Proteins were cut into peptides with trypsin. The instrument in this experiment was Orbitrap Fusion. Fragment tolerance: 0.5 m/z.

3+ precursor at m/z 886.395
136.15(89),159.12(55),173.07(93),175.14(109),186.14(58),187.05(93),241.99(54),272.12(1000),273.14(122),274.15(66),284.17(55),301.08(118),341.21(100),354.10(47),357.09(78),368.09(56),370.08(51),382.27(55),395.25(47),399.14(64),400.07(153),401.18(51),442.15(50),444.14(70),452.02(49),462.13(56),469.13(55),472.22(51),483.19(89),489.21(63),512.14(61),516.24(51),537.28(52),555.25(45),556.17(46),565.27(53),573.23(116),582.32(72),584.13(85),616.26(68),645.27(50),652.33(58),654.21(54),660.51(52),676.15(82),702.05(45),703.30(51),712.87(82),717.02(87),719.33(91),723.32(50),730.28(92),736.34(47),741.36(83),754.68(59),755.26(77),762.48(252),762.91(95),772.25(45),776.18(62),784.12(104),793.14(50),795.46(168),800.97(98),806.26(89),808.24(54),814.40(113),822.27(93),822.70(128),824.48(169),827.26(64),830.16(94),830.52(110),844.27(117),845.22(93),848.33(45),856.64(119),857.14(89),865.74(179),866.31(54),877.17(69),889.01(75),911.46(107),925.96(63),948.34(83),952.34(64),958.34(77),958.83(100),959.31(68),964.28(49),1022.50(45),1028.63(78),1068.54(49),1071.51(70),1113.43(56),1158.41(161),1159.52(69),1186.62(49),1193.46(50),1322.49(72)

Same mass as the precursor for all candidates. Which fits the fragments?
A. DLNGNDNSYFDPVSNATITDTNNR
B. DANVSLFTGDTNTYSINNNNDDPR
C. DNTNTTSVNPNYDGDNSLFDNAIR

B (DANVSLFTGDTNTYSINNNNDDPR).

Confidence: 0.99
Peak identities: 136.15 [immonium Y], 159.12 [a(2)], 175.14 [y(1)], 187.05 [b(2)], 272.12 [y(2)], 301.08 [b(3)], 370.08 [y(3)-NH3], 400.07 [b(4)], 401.18 [b(4) 13C], 469.13 [b(5)-H2O], 582.32 [b(6)-H2O], 616.26 [y(5)], 719.33 [a(7)], 730.28 [y(6)], 741.36 [b(14)-H2O^2], 827.26 [y(7)-NH3], 844.27 [y(7)], 848.33 [b(8)], 958.34 [y(8)], 1071.51 [y(9)], 1158.41 [y(10)], 1159.52 [y(10) 13C]